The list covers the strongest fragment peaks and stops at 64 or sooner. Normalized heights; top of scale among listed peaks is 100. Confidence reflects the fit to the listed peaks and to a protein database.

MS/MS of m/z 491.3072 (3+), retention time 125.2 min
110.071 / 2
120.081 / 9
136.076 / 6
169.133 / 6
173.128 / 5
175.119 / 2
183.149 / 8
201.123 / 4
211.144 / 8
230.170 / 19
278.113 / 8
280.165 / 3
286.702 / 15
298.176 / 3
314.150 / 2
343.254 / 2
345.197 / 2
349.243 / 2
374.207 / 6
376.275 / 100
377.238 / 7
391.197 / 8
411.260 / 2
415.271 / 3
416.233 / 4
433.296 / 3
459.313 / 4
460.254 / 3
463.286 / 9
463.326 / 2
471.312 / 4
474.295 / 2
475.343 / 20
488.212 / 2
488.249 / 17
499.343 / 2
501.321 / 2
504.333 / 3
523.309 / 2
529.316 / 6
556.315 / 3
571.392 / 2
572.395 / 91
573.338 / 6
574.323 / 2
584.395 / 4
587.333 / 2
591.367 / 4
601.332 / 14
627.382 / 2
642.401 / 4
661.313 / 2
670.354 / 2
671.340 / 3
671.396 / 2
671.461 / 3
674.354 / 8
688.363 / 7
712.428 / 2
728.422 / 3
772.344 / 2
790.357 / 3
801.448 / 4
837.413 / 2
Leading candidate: LSPIYNLVPVK[TMT6plex] 99%
Modifications: a TMT 6/10/11-plex tag on K11
Calculated mass: 1470.9013 Da
Matched intensity: 74%
Precursor neutral mass: 1470.900 Da
Order not shown by the fragments: L1-S2
Fragment assignments: y1 (376.275), y3 (572.395), y2 (475.343), cleaved tag (230.170), internal PIYN (488.249), y3(2+) (286.702), internal PIYNL (601.332), internal PI-CO (183.149), internal IYN (391.197), internal PI (211.144), internal YN (278.113), b6 (688.363), imm(Y) (136.076), internal PIY (374.207), a2 (173.128), b7 (801.448), b2 (201.123), b6-NH3 (671.340), b5-H2O (556.315), y4 (671.461), b3-H2O (280.165), b3 (298.176), b5 (574.323), y10-NH3(2+) (671.396), b6-H2O (670.354), b4 (411.260)

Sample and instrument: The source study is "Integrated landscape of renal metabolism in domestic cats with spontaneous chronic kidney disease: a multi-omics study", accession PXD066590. Organism: Felis catus. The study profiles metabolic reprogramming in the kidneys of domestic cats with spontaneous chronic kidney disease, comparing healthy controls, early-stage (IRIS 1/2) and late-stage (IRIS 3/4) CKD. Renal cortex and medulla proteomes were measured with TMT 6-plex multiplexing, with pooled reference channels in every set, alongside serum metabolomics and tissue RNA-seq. The sample: material: kidney medulla. Peptides were generated by digestion with trypsin. Acquired on Orbitrap Fusion Lumos.